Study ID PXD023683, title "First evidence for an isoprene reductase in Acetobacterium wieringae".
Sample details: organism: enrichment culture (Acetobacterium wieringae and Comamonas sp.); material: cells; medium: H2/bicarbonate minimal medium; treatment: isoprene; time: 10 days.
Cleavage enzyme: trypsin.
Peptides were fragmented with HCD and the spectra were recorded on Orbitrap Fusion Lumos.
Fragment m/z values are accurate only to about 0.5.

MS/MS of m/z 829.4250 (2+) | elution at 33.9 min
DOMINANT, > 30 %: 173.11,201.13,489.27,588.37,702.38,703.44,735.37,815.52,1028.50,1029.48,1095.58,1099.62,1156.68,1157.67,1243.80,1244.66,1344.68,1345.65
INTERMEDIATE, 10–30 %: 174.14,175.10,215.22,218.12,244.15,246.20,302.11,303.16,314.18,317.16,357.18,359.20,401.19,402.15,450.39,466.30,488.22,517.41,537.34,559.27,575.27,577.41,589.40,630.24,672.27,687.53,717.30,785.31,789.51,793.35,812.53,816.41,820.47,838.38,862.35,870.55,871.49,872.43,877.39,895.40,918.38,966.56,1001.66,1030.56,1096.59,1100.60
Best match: TVITSGAGTGFEATFAK [secure]
Molecular formula: C74H116N18O25
Monoisotopic mass: 1656.8359 Da
Precursor mass error: -0.3 ppm
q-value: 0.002
Observed mass: 1656.835 Da
Termini: one end was not made by the enzyme
Residues whose order the peaks leave open: T1-V2, G10-E12, T14-F15, A16-K17
Matched peaks: b2 (201.13), y10 (1028.50), a2 (173.11), y14 (1344.68), y13 (1243.80), y12 (1156.68), y10 iso1 (1029.48), y11 (1099.62), b3 (314.18), y4 (466.30), y11 iso1 (1100.60), y8 (870.55), y2 (218.12), b7 (630.24), b6 (559.27), precursor-18^2 (820.47), b8 (687.53), y5 (537.34)